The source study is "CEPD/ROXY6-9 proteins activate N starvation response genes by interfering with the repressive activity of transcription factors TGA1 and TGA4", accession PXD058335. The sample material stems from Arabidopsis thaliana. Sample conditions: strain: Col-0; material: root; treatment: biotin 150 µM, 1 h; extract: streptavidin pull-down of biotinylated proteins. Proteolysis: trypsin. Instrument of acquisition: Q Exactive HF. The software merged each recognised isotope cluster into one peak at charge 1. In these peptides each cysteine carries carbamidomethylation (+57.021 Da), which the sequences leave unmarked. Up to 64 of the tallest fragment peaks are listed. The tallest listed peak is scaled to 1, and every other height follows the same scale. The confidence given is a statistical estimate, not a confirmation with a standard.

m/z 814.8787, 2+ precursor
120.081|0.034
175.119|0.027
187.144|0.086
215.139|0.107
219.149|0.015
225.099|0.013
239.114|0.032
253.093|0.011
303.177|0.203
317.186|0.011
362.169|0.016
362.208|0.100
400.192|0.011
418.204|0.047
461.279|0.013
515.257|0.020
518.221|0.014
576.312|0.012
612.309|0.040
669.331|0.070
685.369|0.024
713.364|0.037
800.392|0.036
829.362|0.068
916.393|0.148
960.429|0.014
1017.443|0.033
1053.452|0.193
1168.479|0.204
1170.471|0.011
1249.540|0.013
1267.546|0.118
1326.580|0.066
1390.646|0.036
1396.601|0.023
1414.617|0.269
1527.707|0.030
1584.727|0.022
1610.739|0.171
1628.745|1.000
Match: TLFVDHSCGPPN[Deamidated]GAR [very high, 99%]
Modifications: deamidation on N12
Monoisotopic mass: 1627.7413 Da
Explained intensity: 91%
Bond coverage: 13 of 14
Neutral mass: 1627.743 Da
Peak labels:
  120.081 F immonium
  175.119 y1
  187.144 a2
  215.139 b2
  225.099 int(HS)
  253.093 int(DH)
  303.177 y3
  362.169 int(FVD)
  362.208 b3
  400.192 y4-H2O
  418.204 y4
  461.279 b4
  515.257 y5
  518.221 y10-H2O++
  612.309 y6
  669.331 y7
  685.369 a6
  713.364 b6
  800.392 b7
  829.362 y8
  916.393 y9
  960.429 b8
  1017.443 b9
  1053.452 y10
  1168.479 y11
  1249.540 y12-H2O
  1267.546 y12
  1326.580 b12
  1396.601 y13-H2O
  1414.617 y13
  1527.707 y14
  1628.745 prec